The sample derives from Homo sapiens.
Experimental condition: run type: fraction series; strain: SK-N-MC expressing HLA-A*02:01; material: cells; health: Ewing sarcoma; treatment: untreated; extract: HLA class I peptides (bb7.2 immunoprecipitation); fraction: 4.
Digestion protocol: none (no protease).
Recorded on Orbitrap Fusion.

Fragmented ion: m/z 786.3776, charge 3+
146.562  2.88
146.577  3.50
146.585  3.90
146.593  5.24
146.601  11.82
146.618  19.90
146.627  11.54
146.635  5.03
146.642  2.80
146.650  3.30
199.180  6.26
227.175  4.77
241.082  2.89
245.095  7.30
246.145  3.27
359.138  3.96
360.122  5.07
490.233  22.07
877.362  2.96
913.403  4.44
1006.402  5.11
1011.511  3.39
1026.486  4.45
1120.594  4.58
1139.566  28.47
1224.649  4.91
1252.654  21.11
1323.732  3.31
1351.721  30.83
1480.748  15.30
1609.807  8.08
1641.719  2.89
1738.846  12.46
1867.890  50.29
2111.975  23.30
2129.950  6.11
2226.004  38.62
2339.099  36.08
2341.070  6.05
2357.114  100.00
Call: ILAEDRPSEQLVEEEEPM[Oxidation]NL [0.99]
Mods: oxidation on M18 | Chemical formula: C99H161N25O39S | Calculated mass: 2356.1104 Da | Precursor mass error: +0.2 ppm | Cleavages seen: 11 of 19 | Species: Homo sapiens
Peak labels: 246.15 = y(2) | 490.23 = y(4) | 877.36 = y(7) | 1006.40 = y(8) | 227.18 = b(2) | 1011.51 = b(9) | 1139.57 = b(10) | 1252.65 = b(11) | 1351.72 = b(12) | 1609.81 = b(14) | 1738.85 = b(15) | 1867.89 = b(16) | 2111.98 = b(18) | 2226.00 = b(19) | 1641.72 = y(14)-H2O | 199.18 = a(2) | 1323.73 = a(12) | 2357.11 = precursor | 245.10 = PM[Oxidation] internal | 359.14 = PM[Oxidation]N internal